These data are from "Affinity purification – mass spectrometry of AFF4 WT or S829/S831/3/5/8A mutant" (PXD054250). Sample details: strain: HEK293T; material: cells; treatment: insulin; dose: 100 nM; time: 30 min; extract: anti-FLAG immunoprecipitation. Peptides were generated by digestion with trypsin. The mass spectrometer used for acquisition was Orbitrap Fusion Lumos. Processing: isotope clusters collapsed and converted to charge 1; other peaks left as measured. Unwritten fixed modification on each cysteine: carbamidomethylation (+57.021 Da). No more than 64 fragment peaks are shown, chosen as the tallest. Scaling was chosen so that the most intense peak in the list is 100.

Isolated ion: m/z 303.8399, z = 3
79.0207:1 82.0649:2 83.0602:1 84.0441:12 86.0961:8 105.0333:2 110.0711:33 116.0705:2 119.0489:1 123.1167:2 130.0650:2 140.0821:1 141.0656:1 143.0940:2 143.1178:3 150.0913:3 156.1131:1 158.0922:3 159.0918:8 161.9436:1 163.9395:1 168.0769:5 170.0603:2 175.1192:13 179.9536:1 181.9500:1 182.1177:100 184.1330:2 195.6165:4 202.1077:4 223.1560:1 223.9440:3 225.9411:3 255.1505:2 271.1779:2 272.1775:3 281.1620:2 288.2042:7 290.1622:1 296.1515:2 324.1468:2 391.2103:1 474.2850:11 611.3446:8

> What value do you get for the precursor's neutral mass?
The m/z less the proton mass (1.00728), all multiplied by 3, is 908.498 Da.

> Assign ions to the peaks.
y1: 175.1192
y2: 288.2042
y3: 474.2850
y4: 611.3446
b2-H2O: 168.0769
b3-H2O: 281.1620
a2: 158.0922
a3: 271.1779
immonium Q-NH3: 84.0441
immonium L/I: 86.0961
immonium H: 110.0711
immonium W: 159.0918

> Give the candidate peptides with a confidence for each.
QGLHWLR
Confidence: 0.95